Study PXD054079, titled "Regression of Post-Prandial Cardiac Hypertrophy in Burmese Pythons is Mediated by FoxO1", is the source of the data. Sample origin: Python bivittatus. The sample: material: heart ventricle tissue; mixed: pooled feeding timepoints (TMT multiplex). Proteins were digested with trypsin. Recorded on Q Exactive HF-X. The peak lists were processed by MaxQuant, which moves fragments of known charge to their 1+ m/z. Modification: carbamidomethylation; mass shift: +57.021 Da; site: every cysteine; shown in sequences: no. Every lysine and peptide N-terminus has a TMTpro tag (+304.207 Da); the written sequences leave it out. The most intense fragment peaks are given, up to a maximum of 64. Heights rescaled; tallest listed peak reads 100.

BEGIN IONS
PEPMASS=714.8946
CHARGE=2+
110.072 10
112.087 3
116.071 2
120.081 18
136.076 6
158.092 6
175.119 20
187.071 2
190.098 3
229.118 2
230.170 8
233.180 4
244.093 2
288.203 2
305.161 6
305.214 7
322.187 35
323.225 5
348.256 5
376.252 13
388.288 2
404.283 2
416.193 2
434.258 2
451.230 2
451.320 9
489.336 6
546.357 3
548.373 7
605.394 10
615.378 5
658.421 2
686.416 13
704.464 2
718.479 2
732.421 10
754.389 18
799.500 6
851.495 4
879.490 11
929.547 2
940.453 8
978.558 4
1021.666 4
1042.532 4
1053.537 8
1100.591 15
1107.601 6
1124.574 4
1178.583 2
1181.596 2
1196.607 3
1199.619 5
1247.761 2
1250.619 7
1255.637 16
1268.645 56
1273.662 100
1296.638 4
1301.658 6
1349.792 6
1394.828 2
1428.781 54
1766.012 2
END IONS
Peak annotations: 112.087 [immonium R-NH3], 120.081 [immonium F], 158.092 [y1-NH3], 175.119 [y1], 244.093 [int. GEG], 305.161 [y2-NH3], 305.214 [tag ion], 322.187 [y2], 348.256 [a1], 376.252 [b1], 451.230 [y3], 489.336 [b2], 546.357 [b3], 732.421 [b5], 754.389 [y6], 851.495 [a6], 879.490 [b6], 940.453 [y8], 978.558 [b7], 1053.537 [y9], 1107.601 [b8], 1428.781 [parent]
Leading candidate: ALGEGFVEFR - 99%
Modifications: only the fixed ones
Theoretical neutral mass: 1427.7734 Da
Precursor mass error: +0.9 ppm
Explained intensity: 42%
Bonds covered: 9 of 9
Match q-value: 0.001
Protein: Copine-3 (LOC103058767, A0A9F2Q4K8)
Residues: 465-474
Species: Python bivittatus
Neutral mass: 1427.775 Da
Residues the ladder does not order: none